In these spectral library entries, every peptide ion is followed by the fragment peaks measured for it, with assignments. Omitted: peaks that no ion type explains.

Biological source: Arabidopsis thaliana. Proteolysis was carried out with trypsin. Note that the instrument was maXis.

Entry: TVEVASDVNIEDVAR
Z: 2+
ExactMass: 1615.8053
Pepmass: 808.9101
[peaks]
300.1567 [6] int EVA
330.1660 [49] b_3
345.2257 [8] y_3
429.2343 [23] b_4
460.2510 [10] y_4
482.2586 [7] b_5-H2O
500.2698 [11] b_5
589.2913 [13] y_5
816.4228 [39] y_7
915.4868 [24] y_8
1030.5146 [25] y_9
1117.5464 [88] y_10
1188.5853 [100] y_11
1416.6975 [22] y_13
Confidence: 0.99

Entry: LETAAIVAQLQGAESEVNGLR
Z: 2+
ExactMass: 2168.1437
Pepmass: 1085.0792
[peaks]
345.2233 [22] y_3
459.2671 [43] y_4
486.2532 [29] b_5
558.3384 [19] y_5
599.3367 [38] b_6
680.4000 [17] b_7-H2O
698.4121 [52] b_7
736.3865 [13] y_14²⁺
736.8842 [17] y_14²⁺ 13C
769.4471 [24] b_8
774.4128 [27] y_7
897.5049 [28] b_9
903.4481 [32] y_8
974.4888 [18] y_9
1010.5875 [33] b_10
1076.0665 [23] prec-H2O²⁺
1138.6444 [38] b_11
1159.5657 [32] y_11
1266.7052 [17] b_13
1272.6525 [36] y_12
1471.7571 [100] y_14
1570.8323 [21] y_15
Confidence: 0.99